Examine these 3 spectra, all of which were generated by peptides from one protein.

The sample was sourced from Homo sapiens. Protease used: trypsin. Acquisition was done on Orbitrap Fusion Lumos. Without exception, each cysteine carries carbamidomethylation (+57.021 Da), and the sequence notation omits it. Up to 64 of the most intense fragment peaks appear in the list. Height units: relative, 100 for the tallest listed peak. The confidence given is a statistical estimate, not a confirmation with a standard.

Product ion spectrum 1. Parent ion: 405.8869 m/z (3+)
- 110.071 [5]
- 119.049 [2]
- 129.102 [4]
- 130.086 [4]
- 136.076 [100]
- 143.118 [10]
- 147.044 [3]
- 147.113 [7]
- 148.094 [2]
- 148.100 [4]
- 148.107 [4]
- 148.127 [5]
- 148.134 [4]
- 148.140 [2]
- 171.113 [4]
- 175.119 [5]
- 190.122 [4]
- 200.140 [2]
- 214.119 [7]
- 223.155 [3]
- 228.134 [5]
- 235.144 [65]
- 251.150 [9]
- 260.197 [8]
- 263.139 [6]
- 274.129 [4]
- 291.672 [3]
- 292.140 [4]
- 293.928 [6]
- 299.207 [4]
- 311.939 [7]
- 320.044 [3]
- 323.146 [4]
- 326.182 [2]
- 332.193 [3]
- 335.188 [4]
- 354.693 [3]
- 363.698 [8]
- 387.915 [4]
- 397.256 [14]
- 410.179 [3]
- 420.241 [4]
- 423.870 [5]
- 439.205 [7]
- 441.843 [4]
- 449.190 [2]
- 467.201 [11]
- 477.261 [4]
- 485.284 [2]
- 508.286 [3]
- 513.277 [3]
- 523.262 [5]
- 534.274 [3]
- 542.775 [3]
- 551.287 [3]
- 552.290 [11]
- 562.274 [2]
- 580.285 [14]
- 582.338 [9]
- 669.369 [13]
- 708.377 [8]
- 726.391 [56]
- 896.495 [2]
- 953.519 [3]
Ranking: {"YVGGIGSGQHLK": 0.99}
Interpreted peaks: 110.071 -> immonium H, 129.102 -> y1-H2O, 130.086 -> y1-NH3, 136.076 -> immonium Y, 143.118 -> int. GI-CO, 147.113 -> y1, 171.113 -> int. GI, 214.119 -> int. VGG, 223.155 -> int. HL-CO, 228.134 -> int. GGI, 235.144 -> a2, 251.150 -> int. HL, 260.197 -> y2, 263.139 -> b2, 291.672 -> y5^2, 323.146 -> int. GQH, 326.182 -> y6-H2O^2, 335.188 -> y6^2, 354.693 -> y7-H2O^2, 363.698 -> y7^2, 397.256 -> y3, 410.179 -> int. SGQH, 420.241 -> y8^2, 477.261 -> y10^2, 508.286 -> y4-NH3, 582.338 -> y5, 669.369 -> y6, 708.377 -> y7-H2O, 726.391 -> y7, 896.495 -> y9, 953.519 -> y10

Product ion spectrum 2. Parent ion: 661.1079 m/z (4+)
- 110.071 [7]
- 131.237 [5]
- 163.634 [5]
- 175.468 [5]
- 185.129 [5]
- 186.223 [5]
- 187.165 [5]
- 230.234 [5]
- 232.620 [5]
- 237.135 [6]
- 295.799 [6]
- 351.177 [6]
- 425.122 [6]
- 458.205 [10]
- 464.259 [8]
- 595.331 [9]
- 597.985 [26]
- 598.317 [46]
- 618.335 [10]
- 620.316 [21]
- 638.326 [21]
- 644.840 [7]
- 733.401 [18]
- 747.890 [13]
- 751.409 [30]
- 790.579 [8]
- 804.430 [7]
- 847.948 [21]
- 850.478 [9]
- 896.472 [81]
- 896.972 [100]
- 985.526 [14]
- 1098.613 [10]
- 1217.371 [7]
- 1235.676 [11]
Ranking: {"HVNLSSLVPSLCVHLCSSHLLLR": 0.99}
Interpreted peaks: 110.071 -> immonium H, 237.135 -> b2, 351.177 -> b3, 458.205 -> int. PSLC, 464.259 -> b4, 597.985 -> y15^3, 598.317 -> y15^3+i, 618.335 -> y10^2, 620.316 -> b6-H2O, 638.326 -> b6, 733.401 -> b7-H2O, 747.890 -> y12^2, 751.409 -> b7, 804.430 -> y13^2, 847.948 -> y14^2, 850.478 -> b8, 896.472 -> y15^2, 896.972 -> y15^2+i, 985.526 -> y8, 1098.613 -> y9, 1235.676 -> y10

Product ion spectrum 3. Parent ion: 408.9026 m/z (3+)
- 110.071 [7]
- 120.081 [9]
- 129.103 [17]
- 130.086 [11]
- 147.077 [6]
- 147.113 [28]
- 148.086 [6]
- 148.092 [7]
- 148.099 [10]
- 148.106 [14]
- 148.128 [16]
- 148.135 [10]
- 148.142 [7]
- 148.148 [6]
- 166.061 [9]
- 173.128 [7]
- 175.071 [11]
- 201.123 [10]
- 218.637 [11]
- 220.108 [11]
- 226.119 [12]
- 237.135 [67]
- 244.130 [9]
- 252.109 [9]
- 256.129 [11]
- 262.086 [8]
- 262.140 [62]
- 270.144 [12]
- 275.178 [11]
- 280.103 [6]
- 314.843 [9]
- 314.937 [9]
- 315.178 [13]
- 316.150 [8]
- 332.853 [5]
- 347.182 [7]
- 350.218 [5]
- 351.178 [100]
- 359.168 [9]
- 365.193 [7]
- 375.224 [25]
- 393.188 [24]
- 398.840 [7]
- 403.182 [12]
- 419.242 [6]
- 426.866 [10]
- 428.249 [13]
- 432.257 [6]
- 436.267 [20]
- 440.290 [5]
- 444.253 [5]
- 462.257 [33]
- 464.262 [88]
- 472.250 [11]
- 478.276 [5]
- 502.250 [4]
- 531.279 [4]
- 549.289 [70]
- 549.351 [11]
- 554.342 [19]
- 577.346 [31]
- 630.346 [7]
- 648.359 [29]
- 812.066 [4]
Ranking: {"VHNLLVSSLDK": 0.99}
Interpreted peaks: 110.071 -> immonium H, 129.103 -> y1-H2O, 130.086 -> y1-NH3, 147.077 -> int. SS-CO, 147.113 -> y1, 173.128 -> int. SL-CO, 175.071 -> int. SS, 201.123 -> int. SL, 237.135 -> b2, 244.130 -> y2-H2O, 252.109 -> int. HN, 262.140 -> y2, 316.150 -> int. SLD, 351.178 -> b3, 365.193 -> int. HNL, 375.224 -> y3, 403.182 -> int. SSLD, 436.267 -> a4, 440.290 -> int. NLLV, 462.257 -> y4, 464.262 -> b4, 478.276 -> int. HNLL, 531.279 -> y5-H2O, 549.289 -> y5, 549.351 -> a5, 577.346 -> b5, 630.346 -> y6-H2O, 648.359 -> y6

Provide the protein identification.
HEAT repeat-containing protein 5B (HEATR5B, Q9P2D3).